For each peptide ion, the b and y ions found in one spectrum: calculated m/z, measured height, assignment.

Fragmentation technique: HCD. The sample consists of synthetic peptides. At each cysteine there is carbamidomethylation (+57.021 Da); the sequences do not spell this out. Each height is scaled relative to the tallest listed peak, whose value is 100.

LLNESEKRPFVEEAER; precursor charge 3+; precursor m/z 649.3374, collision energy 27
BEGIN PEAKS
mz: 175.119, int: 5 [y(1)];
mz: 227.175, int: 17 [b(2)];
mz: 341.218, int: 5 [b(3)];
mz: 375.199, int: 3 [y(3)];
mz: 470.261, int: 2 [b(4)];
mz: 485.769, int: 4 [b(8)^2+];
mz: 488.740, int: 1 [y(8)^2+];
mz: 504.241, int: 3 [y(4)];
mz: 566.791, int: 6 [y(9)^2+];
mz: 630.838, int: 16 [y(10)^2+];
mz: 633.284, int: 4 [y(5)];
mz: 695.360, int: 7 [y(11)^2+];
mz: 732.352, int: 2 [y(6)];
mz: 738.876, int: 30 [y(12)^2+];
mz: 786.407, int: 2 [b(13)^2+];
mz: 803.397, int: 23 [y(13)^2+];
mz: 860.418, int: 100 [y(14)^2+];
mz: 886.447, int: 3 [b(15)^2+];
mz: 916.961, int: 12 [y(15)^2+];
mz: 976.473, int: 5 [y(8)]
END PEAKS

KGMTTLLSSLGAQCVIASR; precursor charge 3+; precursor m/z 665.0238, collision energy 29
BEGIN PEAKS
mz: 175.119, int: 56 [y(1)];
mz: 262.151, int: 25 [y(2)];
mz: 333.188, int: 61 [y(3)];
mz: 353.189, int: 8 [y(6)^2+];
mz: 373.217, int: 14 [b(7)^2+];
mz: 417.219, int: 17 [y(7)^2+];
mz: 446.272, int: 72 [y(4)];
mz: 452.737, int: 6 [y(8)^2+];
mz: 516.792, int: 6 [b(10)^2+];
mz: 519.260, int: 11 [b(5)];
mz: 537.790, int: 11 [y(10)^2+];
mz: 545.341, int: 56 [y(5)];
mz: 580.821, int: 11 [b(12)^2+];
mz: 632.344, int: 39 [b(6)];
mz: 705.371, int: 100 [y(6)];
mz: 724.865, int: 17 [b(14)^2+];
mz: 745.428, int: 33 [b(7)];
mz: 832.460, int: 17 [b(8)];
mz: 833.430, int: 64 [y(7)];
mz: 838.954, int: 6 [y(16)^2+];
mz: 904.467, int: 36 [y(8)];
mz: 919.492, int: 42 [b(9)];
mz: 961.488, int: 78 [y(9)];
mz: 1032.576, int: 14 [b(10)];
mz: 1089.597, int: 28 [b(11)];
mz: 1160.634, int: 17 [b(12)]
END PEAKS

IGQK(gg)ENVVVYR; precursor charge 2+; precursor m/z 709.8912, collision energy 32
BEGIN PEAKS
mz: 171.113, int: 5 [b(2)];
mz: 175.119, int: 20 [y(1)];
mz: 299.171, int: 10 [b(3)];
mz: 338.182, int: 36 [y(2)];
mz: 437.251, int: 45 [y(3)];
mz: 442.235, int: 1 [b(7)^2+];
mz: 536.319, int: 49 [y(4)];
mz: 541.309, int: 9 [b(4)];
mz: 560.809, int: 19 [y(8)^2+];
mz: 624.838, int: 9 [y(9)^2+];
mz: 635.388, int: 21 [y(5)];
mz: 653.349, int: 24 [y(10)^2+];
mz: 670.352, int: 6 [b(5)];
mz: 749.430, int: 61 [y(6)];
mz: 784.395, int: 2 [b(6)];
mz: 878.473, int: 100 [y(7)];
mz: 883.463, int: 5 [b(7)];
mz: 982.532, int: 6 [b(8)];
mz: 1081.600, int: 2 [b(9)];
mz: 1120.611, int: 52 [y(8)];
mz: 1248.670, int: 5 [y(9)];
mz: 1305.691, int: 14 [y(10)]
END PEAKS

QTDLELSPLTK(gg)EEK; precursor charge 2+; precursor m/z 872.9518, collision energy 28
BEGIN PEAKS
mz: 147.113, int: 4 [y(1)];
mz: 230.114, int: 6 [b(2)];
mz: 345.140, int: 14 [b(3)];
mz: 458.225, int: 11 [b(4)];
mz: 587.267, int: 16 [b(5)];
mz: 647.336, int: 7 [y(4)];
mz: 700.351, int: 6 [b(6)];
mz: 748.384, int: 11 [y(5)];
mz: 787.383, int: 9 [b(7)];
mz: 958.520, int: 100 [y(7)];
mz: 1045.552, int: 82 [y(8)];
mz: 1158.636, int: 51 [y(9)];
mz: 1287.679, int: 32 [y(10)];
mz: 1400.763, int: 8 [y(11)];
mz: 1515.790, int: 12 [y(12)]
END PEAKS

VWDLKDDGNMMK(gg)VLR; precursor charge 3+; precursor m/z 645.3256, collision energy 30
BEGIN PEAKS
mz: 175.119, int: 42 [y(1)];
mz: 286.155, int: 35 [b(2)];
mz: 288.203, int: 24 [y(2)];
mz: 380.729, int: 11 [y(5)^2+];
mz: 387.271, int: 27 [y(3)];
mz: 401.182, int: 14 [b(3)];
mz: 514.266, int: 9 [b(4)];
mz: 629.409, int: 53 [y(4)];
mz: 710.855, int: 33 [y(11)^2+];
mz: 760.450, int: 54 [y(5)];
mz: 767.397, int: 34 [y(12)^2+];
mz: 824.911, int: 100 [y(13)^2+];
mz: 891.490, int: 19 [y(6)];
mz: 917.951, int: 52 [y(14)^2+];
mz: 1043.479, int: 21 [b(9)];
mz: 1177.582, int: 21 [y(9)];
mz: 1292.609, int: 22 [y(10)]
END PEAKS

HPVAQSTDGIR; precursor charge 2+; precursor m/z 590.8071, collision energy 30
BEGIN PEAKS
mz: 175.119, int: 13 [y(1)];
mz: 235.119, int: 72 [b(2)];
mz: 334.187, int: 7 [b(3)];
mz: 345.224, int: 59 [y(3)];
mz: 405.224, int: 4 [b(4)];
mz: 460.251, int: 2 [y(4)];
mz: 522.278, int: 100 [y(10)^2+];
mz: 533.283, int: 2 [b(5)];
mz: 561.299, int: 4 [y(5)];
mz: 648.331, int: 15 [y(6)];
mz: 776.390, int: 15 [y(7)];
mz: 836.390, int: 7 [b(8)];
mz: 847.427, int: 80 [y(8)];
mz: 893.411, int: 2 [b(9)];
mz: 946.495, int: 65 [y(9)];
mz: 1006.495, int: 2 [b(10)];
mz: 1043.548, int: 67 [y(10)]
END PEAKS

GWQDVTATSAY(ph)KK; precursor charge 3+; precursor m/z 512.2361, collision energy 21
BEGIN PEAKS
mz: 147.113, int: 7 [y(1)];
mz: 244.108, int: 63 [b(2)];
mz: 372.167, int: 6 [b(3)];
mz: 389.181, int: 1 [y(6)^2+];
mz: 424.699, int: 2 [y(7)^2+];
mz: 475.223, int: 11 [y(8)^2+];
mz: 487.194, int: 2 [b(4)];
mz: 524.757, int: 13 [y(9)^2+];
mz: 582.271, int: 89 [y(10)^2+];
mz: 646.300, int: 100 [y(11)^2+];
mz: 676.307, int: 5 [y(5)];
mz: 777.354, int: 2 [y(6)];
mz: 848.391, int: 2 [y(7)];
mz: 949.439, int: 2 [y(8)]
END PEAKS